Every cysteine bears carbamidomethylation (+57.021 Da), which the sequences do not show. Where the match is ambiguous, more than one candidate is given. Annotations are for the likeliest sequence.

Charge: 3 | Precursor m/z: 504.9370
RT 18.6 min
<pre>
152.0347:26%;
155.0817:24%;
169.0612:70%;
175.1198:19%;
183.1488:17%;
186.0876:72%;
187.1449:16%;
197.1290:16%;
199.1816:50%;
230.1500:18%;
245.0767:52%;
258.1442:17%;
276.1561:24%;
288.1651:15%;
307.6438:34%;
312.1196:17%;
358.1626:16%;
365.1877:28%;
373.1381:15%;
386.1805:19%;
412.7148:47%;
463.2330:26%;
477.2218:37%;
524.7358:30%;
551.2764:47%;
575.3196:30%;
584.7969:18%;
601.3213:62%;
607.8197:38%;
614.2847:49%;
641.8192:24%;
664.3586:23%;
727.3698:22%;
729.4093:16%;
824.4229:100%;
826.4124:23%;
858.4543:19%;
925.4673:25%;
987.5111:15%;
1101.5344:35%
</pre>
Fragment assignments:
* 276.1561 = y2 +EK
* 601.3213 = y5 +PVE
* 729.4093 = y6 +K
* 858.4543 = y7 +E
* 987.5111 = y8 +E
* 1101.5344 = y9 +N
* 551.2764 = y9++
* 607.8197 = y10++ +I
* 664.3586 = y11++ +L
* 186.0876 = b2 +GQ
* 258.1442 = y2-H2O
* 169.0612 = b2-NH3
* 358.1626 = internal-VEE
* 373.1381 = internal-NEE
Possible sequences:
1. GQLINEEKPVEEK, 99%
Modified residues: none
Formula: C65H109N17O24
Calculated monoisotopic mass: 1511.7831 Da
Mass error: +4.0 ppm
Bond coverage: 8 of 12
Precursor neutral mass: 1511.789 Da
Further peaks fit a co-eluting peptide: TKDELTPLHCAAR, 3+, precursor 504.59. Ions: y1 175.1198, b2 230.1500, y4 477.2218, y5 614.2847, y6 727.3698, y7 824.4229, y8 925.4673

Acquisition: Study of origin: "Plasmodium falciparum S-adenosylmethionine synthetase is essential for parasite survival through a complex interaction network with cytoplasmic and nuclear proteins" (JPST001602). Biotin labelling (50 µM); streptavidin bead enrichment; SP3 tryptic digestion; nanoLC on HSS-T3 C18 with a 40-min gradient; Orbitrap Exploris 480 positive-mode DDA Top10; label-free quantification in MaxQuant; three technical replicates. Recorded for this sample: organism: Plasmodium falciparum; strain: NF54; extract: streptavidin pull-down of biotinylated proteins; method: nanoLC-MS/MS Orbitrap Exploris 480 DDA positive mode. Proteins were subjected to digestion with trypsin. Fragmentation technique: HCD.